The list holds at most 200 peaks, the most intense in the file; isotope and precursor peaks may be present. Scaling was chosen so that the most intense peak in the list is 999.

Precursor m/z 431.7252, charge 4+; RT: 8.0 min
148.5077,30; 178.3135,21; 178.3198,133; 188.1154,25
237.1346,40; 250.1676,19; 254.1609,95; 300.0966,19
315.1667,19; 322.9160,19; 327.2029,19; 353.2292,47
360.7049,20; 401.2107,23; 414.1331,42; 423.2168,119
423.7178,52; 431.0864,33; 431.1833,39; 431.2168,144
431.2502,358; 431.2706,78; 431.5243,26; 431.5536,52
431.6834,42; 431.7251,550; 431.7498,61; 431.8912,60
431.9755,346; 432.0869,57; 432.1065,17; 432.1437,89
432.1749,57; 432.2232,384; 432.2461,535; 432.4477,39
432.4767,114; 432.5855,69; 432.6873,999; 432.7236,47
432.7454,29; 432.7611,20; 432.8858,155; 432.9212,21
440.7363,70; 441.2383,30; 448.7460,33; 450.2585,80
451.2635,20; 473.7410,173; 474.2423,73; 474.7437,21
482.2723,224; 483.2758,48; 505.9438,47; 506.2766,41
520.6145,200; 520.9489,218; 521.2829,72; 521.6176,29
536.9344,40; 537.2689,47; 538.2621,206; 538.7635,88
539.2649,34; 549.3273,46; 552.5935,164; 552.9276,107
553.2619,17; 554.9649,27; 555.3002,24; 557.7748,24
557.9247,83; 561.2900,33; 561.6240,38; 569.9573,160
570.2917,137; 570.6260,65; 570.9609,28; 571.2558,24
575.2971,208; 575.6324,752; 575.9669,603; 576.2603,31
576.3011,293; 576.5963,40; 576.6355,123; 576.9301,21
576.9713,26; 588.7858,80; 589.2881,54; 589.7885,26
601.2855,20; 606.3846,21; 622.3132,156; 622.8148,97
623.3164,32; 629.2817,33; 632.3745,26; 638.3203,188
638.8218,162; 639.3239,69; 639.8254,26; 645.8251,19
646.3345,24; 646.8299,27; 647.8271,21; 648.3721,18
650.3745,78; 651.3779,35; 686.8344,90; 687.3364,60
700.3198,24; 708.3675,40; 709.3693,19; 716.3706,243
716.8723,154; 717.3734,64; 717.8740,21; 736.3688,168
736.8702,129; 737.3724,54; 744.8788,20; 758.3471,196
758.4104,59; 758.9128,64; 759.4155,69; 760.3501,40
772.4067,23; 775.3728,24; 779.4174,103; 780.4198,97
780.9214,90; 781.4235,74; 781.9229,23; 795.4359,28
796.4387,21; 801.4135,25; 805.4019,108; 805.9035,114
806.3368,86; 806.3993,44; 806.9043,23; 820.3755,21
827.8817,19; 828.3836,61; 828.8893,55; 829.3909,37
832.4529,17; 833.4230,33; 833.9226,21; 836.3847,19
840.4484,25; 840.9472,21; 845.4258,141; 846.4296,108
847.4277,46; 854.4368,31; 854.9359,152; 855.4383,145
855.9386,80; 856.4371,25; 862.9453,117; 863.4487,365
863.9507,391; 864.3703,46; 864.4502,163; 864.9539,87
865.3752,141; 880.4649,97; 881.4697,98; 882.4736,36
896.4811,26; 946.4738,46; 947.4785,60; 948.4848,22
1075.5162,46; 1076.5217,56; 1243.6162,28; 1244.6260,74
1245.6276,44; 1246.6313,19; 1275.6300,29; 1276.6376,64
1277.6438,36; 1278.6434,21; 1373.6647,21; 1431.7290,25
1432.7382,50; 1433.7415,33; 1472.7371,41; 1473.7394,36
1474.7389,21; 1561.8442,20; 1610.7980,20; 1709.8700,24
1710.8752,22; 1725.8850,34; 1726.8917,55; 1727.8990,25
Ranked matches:
1) VHVEEPHTETVRKY, probability 99%
Modified residues: none; Molecular formula: C76H118N22O24; Monoisotopic mass: 1722.8689 Da; Share of listed intensity explained: 37%; Bonds covered: 12 of 13; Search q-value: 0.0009; Source protein: Alpha-2-macroglobulin (A2M, P01023); Location: 721-734; Precursor neutral mass: 1722.872 Da; Residues the ladder does not order: E5-P6
What each peak is: b2 (237.1346), c2 (254.1609), c3 (353.2292), c7(2+) (423.2168), c7(2+) 13C (423.7178), int(TETV) (431.2168), parent(4+) (431.7251), parent(4+) 13C (431.9755), z7(2+) (440.7363), z7(2+) 13C (441.2383), y7(2+) (448.7460), z3 (450.2585), z3+H (451.2635), c8(2+) (473.7410), c8(2+) 13C (474.2423), c8(2+) 13C2 (474.7437), c4 (482.2723), c4 13C (483.2758), c13(3+) (520.6145), c13(3+) 13C (520.9489), c13(3+) 13C2 (521.2829), c13(3+) 13C3 (521.6176), z13(3+) (536.9344), z13(3+) 13C (537.2689), c9(2+) (538.2621), c9(2+) 13C (538.7635), c9(2+) 13C2 (539.2649), z4 (549.3273), parent(3+) (575.2971), c10(2+) (588.7858), c10(2+) 13C (589.2881), c10(2+) 13C2 (589.7885), z10(2+) (622.3132), z10(2+) 13C (622.8148), z10(2+) 13C2 (623.3164), c11(2+) (638.3203), c11(2+) 13C (638.8218), c11(2+) 13C2 (639.3239), c11(2+) 13C3 (639.8254), z5 (650.3745), z5+H (651.3779), z11(2+) (686.8344), z11(2+) 13C (687.3364), c6 (708.3675), c6 13C (709.3693), c12(2+) (716.3706), c12(2+) 13C (716.8723), c12(2+) 13C2 (717.3734), c12(2+) 13C3 (717.8740), z12(2+) (736.3688), z12(2+) 13C (736.8702), z12(2+) 13C2 (737.3724), z6 (779.4174), z6+H (780.4198), z6+H 13C (781.4235), y6 (795.4359), y6 13C (796.4387), z7 (880.4649), z7+H (881.4697), z7+H 13C (882.4736), y7 (896.4811), c8 (946.4738), c9 (1075.5162), c9 13C (1076.5217), z10 (1243.6162), z10+H (1244.6260), z10+H 13C (1245.6276), z10+H 13C2 (1246.6313), c11 (1275.6300), z11+H (1373.6647), c12 (1431.7290), z12+H (1472.7371), z12+H 13C (1473.7394), z12+H 13C2 (1474.7389)

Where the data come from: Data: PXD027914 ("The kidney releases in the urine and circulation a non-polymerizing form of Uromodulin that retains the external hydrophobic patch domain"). Sample origin: Homo sapiens. The sample: method: Orbitrap Fusion Lumos, chymotrypsin digest, EThcD. Enzyme used for proteolysis: chymotrypsin. Fragment ions were generated by EThcD.